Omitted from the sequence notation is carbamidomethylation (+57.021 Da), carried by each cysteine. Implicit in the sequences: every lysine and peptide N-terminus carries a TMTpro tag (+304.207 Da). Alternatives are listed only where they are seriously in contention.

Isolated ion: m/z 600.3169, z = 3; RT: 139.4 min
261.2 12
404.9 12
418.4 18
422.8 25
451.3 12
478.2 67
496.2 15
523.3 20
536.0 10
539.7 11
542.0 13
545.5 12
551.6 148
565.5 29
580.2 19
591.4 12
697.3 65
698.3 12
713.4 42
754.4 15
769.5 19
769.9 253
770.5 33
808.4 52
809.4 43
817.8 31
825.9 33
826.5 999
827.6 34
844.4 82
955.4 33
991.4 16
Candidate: LFDQFFGEHLLE
Assignment confidence: 0.99
Theoretical neutral mass: 1797.9262 Da | Precursor error: +1.5 ppm | Backbone bonds with an ion: 7 of 11 | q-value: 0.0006 | Source protein: Alpha-crystallin B chain (Cryab, P23927) | Position in protein: 23-34 | Species: Mus musculus | Precursor neutral mass: 1797.929 Da | Cleavage: one end was not made by the enzyme | Stretches of unproven order: L1-F2, D3-Q4, G7-H9
What each peak is: 422.8 (y7^2); 478.2 (b5^2); 551.6 (b6^2 or y9-18^2); 565.5 (b2); 697.3 (y6); 698.3 (y6 isotope); 713.4 (b9^2); 769.9 (b10^2); 808.4 (b4); 826.5 (b11^2); 844.4 (y7); 955.4 (b5); 991.4 (y8)

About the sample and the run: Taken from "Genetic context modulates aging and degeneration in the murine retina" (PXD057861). Source organism: Mus musculus. Sample details: material: retina; mixed conditions: nine mouse strains at 4, 12 and 18 months, both sexes, plus pooled carrier channel. The protease here was trypsin. Spectra from Orbitrap Eclipse, fragmentation method CID. MS2 resolution: low (0.5 m/z tolerance).